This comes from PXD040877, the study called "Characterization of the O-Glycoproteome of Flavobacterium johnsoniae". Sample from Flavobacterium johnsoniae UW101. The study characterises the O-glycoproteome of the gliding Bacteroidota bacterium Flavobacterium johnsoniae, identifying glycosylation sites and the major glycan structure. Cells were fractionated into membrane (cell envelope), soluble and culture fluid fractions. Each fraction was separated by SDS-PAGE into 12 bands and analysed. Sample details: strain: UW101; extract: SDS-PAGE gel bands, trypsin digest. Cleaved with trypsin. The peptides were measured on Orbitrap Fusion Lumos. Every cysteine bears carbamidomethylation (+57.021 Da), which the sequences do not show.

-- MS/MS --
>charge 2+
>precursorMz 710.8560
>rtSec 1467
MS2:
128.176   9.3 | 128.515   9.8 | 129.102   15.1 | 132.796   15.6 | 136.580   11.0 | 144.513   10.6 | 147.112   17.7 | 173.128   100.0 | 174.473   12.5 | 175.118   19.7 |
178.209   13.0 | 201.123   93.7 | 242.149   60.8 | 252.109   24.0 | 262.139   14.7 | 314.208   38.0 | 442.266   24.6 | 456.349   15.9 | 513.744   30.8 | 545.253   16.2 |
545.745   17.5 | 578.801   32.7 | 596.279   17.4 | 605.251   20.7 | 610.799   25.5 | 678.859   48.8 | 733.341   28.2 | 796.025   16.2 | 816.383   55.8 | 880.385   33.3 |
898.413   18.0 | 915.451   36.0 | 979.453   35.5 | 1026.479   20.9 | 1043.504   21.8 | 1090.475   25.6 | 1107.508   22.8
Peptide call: SLLQVM[Oxidation]KDNNDK (very high, 99%)
Chemical formula: C58H101N17O22S; Monoisotopic mass: 1419.7028 Da; Intensity explained: 76%; Backbone bonds with an ion: 8 of 11; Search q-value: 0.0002; Taxon: Flavobacterium johnsoniae; Residues the ladder does not order: S1-L2, D8-N10
Identified fragments: 147.112 -> y(1), 262.139 -> y(2), 605.251 -> y(5), 733.341 -> y(6), 880.385 -> y(7), 979.453 -> y(8), 1107.508 -> y(9), 610.799 -> y(10)^2, 201.123 -> b(2), 314.208 -> b(3), 442.266 -> b(4), 129.102 -> y(1)-18, 816.383 -> y(7)-64, 915.451 -> y(8)-64, 1043.504 -> y(9)-64, 1090.475 -> y(9)-17, 545.253 -> y(9)-18^2, 545.745 -> y(9)-17^2, 578.801 -> y(10)-64^2, 173.128 -> a(2), 678.859 -> prec-64^2, 242.149 -> internal LQ